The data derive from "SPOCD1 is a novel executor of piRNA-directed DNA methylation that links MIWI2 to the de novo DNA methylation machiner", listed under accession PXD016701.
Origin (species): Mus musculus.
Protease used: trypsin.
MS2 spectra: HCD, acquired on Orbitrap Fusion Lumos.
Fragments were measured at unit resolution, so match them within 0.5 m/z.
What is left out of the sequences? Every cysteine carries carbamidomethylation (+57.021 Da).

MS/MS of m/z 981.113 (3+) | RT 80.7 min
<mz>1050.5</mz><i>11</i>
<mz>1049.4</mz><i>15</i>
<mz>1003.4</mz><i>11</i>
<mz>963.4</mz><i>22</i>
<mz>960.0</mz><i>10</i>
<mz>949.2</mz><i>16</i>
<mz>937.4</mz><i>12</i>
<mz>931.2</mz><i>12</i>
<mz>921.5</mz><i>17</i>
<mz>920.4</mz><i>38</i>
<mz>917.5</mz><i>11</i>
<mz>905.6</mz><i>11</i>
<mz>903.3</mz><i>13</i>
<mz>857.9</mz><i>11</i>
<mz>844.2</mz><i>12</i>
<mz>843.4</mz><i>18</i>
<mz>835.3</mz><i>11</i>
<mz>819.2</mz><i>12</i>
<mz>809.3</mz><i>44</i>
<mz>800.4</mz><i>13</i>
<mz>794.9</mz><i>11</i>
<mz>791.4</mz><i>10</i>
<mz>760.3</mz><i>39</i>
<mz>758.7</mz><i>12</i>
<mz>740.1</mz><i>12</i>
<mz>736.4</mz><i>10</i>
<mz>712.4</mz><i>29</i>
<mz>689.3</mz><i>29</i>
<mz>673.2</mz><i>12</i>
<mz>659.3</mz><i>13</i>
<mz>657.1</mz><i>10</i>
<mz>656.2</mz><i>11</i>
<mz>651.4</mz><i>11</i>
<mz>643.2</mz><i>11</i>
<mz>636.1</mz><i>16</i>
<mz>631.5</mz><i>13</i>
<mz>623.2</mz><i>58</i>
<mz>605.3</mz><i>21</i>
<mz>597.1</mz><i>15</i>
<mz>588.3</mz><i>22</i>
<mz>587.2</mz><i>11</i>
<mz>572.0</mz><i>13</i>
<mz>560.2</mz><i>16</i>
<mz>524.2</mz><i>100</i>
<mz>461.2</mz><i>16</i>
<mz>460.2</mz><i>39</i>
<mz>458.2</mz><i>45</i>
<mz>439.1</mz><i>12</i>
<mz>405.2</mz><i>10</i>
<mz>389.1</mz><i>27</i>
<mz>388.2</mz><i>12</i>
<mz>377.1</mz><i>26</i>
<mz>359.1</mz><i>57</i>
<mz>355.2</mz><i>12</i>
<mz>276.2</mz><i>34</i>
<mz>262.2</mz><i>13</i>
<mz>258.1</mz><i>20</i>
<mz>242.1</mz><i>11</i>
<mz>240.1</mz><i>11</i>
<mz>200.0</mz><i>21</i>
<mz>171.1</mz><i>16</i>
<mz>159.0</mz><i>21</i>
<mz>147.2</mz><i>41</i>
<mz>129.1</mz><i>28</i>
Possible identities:
- AVIKNADMSEEM[Oxidation]QQDSVECATQALEK | 0.90
- AVIKNADM[Oxidation]SEEMQQDSVECATQALEK | 0.10
PTMs: oxidation on M12; Elemental formula: C118H197N33O48S3; Cleavages seen: 13 of 25; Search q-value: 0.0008; Neutral mass: 2940.317 Da
Annotation for the first candidate: 147.2: y1, 171.1: b2, 258.1: y2-H2O, 276.2: y2, 389.1: y3, 460.2: y4, 461.2: y4 isotope, 588.3: y5, 689.3: y6, 712.4: b7, 740.1: y13++, 760.3: y7, 843.4: b8, 844.2: b8 isotope, 920.4: y8, 921.5: y8 isotope, 1049.4: y9, 1050.5: y9 isotope